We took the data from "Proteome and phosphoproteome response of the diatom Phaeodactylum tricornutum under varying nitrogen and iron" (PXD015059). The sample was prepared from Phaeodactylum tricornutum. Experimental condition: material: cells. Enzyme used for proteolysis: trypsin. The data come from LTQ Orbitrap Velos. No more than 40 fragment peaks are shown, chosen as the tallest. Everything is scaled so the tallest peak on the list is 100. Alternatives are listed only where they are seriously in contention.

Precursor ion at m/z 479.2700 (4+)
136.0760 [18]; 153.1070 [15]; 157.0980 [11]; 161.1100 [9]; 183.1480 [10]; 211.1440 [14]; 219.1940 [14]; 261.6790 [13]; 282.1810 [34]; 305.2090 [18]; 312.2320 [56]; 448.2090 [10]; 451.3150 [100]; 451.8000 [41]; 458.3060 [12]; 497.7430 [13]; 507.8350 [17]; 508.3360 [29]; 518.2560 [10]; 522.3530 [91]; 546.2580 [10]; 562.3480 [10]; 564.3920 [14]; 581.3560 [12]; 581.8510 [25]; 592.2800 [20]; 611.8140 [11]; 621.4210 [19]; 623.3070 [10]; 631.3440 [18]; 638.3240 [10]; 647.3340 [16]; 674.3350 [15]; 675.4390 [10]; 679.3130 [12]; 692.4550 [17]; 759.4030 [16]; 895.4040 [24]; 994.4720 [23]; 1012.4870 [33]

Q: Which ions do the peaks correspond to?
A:
m/z 183.15: internal-PL-CO
m/z 211.14: internal-PL
m/z 261.68: y2++
m/z 282.18: internal-PLA
m/z 305.21: whole tag
m/z 451.32: y1
m/z 451.80: y6++
m/z 522.35: y2
m/z 592.28: b3
m/z 621.42: y3
m/z 675.44: y4-NH3
m/z 679.31: b4
m/z 692.46: y4
m/z 895.40: b6-H2O
m/z 994.47: b7-H2O
m/z 1012.49: b7

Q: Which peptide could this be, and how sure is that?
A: [+304.2054]-DGDSFSVPLAVAK[+304.2054] 0.90

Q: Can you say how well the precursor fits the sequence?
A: Since the calculated m/z is 479.2753, the error works out to -11.0 ppm.

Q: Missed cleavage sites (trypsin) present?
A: Zero missed sites.